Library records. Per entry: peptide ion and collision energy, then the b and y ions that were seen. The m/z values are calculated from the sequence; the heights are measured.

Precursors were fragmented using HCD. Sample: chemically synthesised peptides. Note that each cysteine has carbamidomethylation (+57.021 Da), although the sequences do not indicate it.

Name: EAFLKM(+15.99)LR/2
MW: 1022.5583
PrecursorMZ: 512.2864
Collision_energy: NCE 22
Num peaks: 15
175.1190 8 y(1)
201.0870 27 b(2)
282.1703 2 y(4)^2
288.2030 4 y(2)
338.7124 9 y(5)^2
348.1554 36 b(3)
412.2466 100 y(6)^2
435.2384 25 y(3)
447.7651 59 y(7)^2
461.2395 9 b(4)
563.3334 60 y(4)
676.4174 38 y(5)
736.3698 2 b(6)
823.4858 21 y(6)
849.4539 5 b(7)

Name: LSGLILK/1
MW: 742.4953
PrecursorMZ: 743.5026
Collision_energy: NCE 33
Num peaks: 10
147.1128 25 y(1)
201.1234 6 b(2)
258.1448 39 b(3)
260.1969 34 y(2)
371.2289 100 b(4)
373.2809 21 y(3)
484.3130 32 b(5)
543.3865 10 y(5)
597.3970 4 b(6)
630.4185 5 y(6)

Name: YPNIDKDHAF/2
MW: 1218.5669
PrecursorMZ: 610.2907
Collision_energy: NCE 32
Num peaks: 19
166.0863 33 y(1)
237.1234 9 y(2)
261.1234 20 b(2)
374.1823 12 y(3)
375.1663 13 b(3)
423.7032 5 b(7)^2
480.2327 10 y(8)^2
488.2504 5 b(4)
489.2092 5 y(4)
492.2327 9 b(8)^2
527.7513 21 b(9)^2
528.7591 100 y(9)^2
603.2773 3 b(5)
617.3042 12 y(5)
732.3311 36 y(6)
845.4152 35 y(7)
846.3992 9 b(7)
959.4581 42 y(8)
1056.5109 12 y(9)

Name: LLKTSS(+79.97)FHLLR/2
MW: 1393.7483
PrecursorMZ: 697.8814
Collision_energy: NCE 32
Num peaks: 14
175.1190 46 y(1)
227.1754 31 b(2)
288.2030 37 y(2)
355.2704 19 b(3)
401.2871 23 y(3)
456.3181 50 b(4)
538.3460 36 y(4)
584.7974 100 y(9)^2
641.3394 30 y(10)^2
685.4144 30 y(5)
852.4128 11 y(6)
939.4448 14 y(7)
1040.4924 64 y(8)
1168.5874 30 y(9)

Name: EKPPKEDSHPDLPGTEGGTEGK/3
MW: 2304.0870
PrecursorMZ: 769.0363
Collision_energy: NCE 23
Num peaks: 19
204.1343 3 y(2)
258.1448 3 b(2)
466.7196 6 y(10)^2
524.7565 6 b(9)^2
629.3015 21 y(13)^2
630.7964 6 b(11)^2
677.3101 2 y(7)
687.3384 16 b(12)^2
741.3470 21 y(15)^2
824.4149 8 b(7)
835.3792 2 y(9)
927.4292 2 y(18)^2
932.4319 24 y(10)
975.9556 13 y(19)^2
1024.4819 100 y(20)^2
1045.5160 8 y(11)
1048.5059 8 b(9)
1051.4873 3 b(20)^2
1257.5957 10 y(13)

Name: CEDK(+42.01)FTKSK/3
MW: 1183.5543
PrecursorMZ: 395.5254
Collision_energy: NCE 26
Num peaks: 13
147.1128 20 y(1)
232.1474 9 y(4)^2
234.1448 34 y(2)
290.0805 28 b(2)
305.6816 21 y(5)^2
362.2398 21 y(3)
390.7343 35 y(6)^2
405.1075 15 b(3)
448.2478 100 y(7)^2
463.2875 54 y(4)
512.7691 28 y(8)^2
575.2130 20 b(4)
610.3559 44 y(5)